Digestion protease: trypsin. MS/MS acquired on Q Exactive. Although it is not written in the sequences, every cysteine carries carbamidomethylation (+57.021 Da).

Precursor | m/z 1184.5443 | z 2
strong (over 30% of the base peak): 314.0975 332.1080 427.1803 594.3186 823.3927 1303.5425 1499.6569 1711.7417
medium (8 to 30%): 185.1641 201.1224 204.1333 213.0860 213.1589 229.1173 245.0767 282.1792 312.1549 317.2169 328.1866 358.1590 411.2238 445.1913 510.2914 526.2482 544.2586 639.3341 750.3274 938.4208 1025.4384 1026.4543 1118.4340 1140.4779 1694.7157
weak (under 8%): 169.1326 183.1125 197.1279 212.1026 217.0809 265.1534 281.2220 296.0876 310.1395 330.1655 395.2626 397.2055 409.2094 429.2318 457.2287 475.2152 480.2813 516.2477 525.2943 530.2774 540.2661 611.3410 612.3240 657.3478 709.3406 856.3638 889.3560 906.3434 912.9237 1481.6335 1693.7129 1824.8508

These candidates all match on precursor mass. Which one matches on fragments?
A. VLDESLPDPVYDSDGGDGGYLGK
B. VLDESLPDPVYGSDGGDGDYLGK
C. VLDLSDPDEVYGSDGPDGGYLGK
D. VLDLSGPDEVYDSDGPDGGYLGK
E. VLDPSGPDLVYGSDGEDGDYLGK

Answer: A

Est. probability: 0.99
Ions assigned:
mz,ion
1711.7417,y17
1499.6569,y15
823.3927,y9
1303.5425,y13
594.3186,y6
314.0975,internal-DES-H2O
332.1080,internal-DES
544.2586,b5
1025.4384,y11
1140.4779,y12
245.0767,internal-DE
312.1549,internal-DPV
328.1866,b3
445.1913,internal-LDES
526.2482,b5-H2O
185.1641,a2
358.1590,internal-LDE
213.0860,internal-PD
204.1333,y2
213.1589,b2
317.2169,y3
201.1224,internal-SL
229.1173,internal-LD
938.4208,y10
639.3341,b6-H2O
750.3274,y15^2+
1694.7157,y17-NH3
1481.6335,y15-H2O
197.1279,internal-PV
409.2094,internal-PDPV
429.2318,a4
856.3638,y17^2+
912.9237,y18^2+
330.1655,internal-ESL
310.1395,internal-PDP
217.0809,internal-ES
657.3478,b6
457.2287,b4
1824.8508,y18
1693.7129,y17-H2O
480.2813,y4
475.2152,internal-DPVY
709.3406,y7
169.1326,internal-PV-CO
183.1125,internal-SL-H2O